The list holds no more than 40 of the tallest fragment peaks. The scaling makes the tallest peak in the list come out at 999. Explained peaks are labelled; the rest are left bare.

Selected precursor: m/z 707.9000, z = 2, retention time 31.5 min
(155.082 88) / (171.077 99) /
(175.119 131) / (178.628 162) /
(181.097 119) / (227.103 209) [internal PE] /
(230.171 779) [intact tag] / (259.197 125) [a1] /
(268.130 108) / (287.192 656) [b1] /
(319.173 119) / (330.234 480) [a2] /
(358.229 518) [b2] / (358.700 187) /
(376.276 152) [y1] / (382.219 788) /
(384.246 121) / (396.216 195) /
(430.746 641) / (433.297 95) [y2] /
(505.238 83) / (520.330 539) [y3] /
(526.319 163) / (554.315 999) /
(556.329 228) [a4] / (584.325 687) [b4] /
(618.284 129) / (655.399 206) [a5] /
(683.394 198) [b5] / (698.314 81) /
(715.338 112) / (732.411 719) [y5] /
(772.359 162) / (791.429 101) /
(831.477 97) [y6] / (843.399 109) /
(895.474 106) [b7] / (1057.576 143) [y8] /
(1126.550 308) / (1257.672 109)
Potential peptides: {"(+229.16)-GAPEVPDSGK(+229.16)": "90%"}
Mods: a TMT 6/10/11-plex tag on the N-terminus and a TMT 6/10/11-plex tag on K10
Calculated monoisotopic mass: 1413.7869 Da
Precursor error: -1.1 ppm
From protein: Triadin (Trdn, E9Q9K5)

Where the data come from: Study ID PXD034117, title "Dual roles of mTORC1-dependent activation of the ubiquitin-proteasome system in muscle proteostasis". This sample is of Mus musculus origin. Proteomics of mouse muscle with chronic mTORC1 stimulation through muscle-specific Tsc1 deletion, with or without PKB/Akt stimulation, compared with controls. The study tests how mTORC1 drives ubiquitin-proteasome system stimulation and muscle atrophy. Sample details: material: skeletal muscle. Digest: trypsin. Recorded on Q Exactive HF.